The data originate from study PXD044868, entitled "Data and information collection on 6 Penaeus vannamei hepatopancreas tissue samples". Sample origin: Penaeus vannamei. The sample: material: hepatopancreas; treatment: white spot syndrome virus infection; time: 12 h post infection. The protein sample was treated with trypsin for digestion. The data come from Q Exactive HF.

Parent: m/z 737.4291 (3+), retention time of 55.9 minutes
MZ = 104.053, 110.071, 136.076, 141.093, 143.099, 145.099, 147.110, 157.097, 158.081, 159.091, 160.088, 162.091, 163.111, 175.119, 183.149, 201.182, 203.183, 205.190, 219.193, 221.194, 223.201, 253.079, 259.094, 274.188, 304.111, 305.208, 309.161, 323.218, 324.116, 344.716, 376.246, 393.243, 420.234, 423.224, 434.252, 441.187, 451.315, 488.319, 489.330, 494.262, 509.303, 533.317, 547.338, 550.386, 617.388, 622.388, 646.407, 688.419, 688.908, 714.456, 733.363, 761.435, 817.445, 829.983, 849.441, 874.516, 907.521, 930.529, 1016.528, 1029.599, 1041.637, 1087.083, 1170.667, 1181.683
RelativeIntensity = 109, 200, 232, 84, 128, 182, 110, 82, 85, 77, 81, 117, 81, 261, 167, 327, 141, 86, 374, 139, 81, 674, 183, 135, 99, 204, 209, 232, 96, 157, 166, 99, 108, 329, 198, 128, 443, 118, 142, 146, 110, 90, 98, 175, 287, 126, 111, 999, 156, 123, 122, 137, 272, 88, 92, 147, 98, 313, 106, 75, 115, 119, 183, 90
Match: (+304.21)-AIQAPPIDAVIEAEVTLR (99%)
Modifications: an iTRAQ 8-plex tag on the N-terminus
Molecular formula: C92[13C]7H168N25[15N]O30
Calculated mass: 2209.2625 Da
Matched intensity: 28%
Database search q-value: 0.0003
Observed mass: 2209.265 Da
Ion assignments: 175.119 -> y(1); 376.246 -> b(1); 423.224 -> PPID internal; 488.319 -> y(4); 489.330 -> b(2); 494.262 -> PPIDA internal; 617.388 -> b(3); 688.419 -> b(4); 817.445 -> y(7); 930.529 -> y(8); 1029.599 -> y(9); 1181.683 -> b(9)